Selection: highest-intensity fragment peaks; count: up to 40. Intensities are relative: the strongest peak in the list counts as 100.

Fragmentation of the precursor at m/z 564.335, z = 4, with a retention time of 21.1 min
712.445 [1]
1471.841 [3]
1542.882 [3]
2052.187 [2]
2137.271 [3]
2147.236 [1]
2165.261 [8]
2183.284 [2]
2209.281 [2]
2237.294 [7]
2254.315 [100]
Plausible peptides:
1. ARTKQTARKSTGGKAPRKQLA (0.90)
Molecular formula: C94H172N36O28
Cleavages seen: 5 of 20
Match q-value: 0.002
Precursor neutral mass: 2253.311 Da
Stretches of unproven order: R2-K14, P16-Q19
Peak labels: 712.45 y6, 2183.28 y20, 1471.84 b14, 1542.88 b15, 2052.19 b19, 2165.26 b20, 2137.27 a20, 2254.32 precursor

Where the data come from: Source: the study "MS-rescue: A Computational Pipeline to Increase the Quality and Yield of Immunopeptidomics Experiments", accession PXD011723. The sample derives from Homo sapiens. Sample conditions: strain: Jurkat; material: cells; health: T-cell acute lymphoblastic leukemia; treatment: lysis with sodium deoxycholate; dose: 0.25% (w/v); extract: HLA class I immunoprecipitation (W6/32); fraction: pooled even fractions. No protease was used to prepare these peptides. Note that the instrument was Orbitrap Fusion Lumos.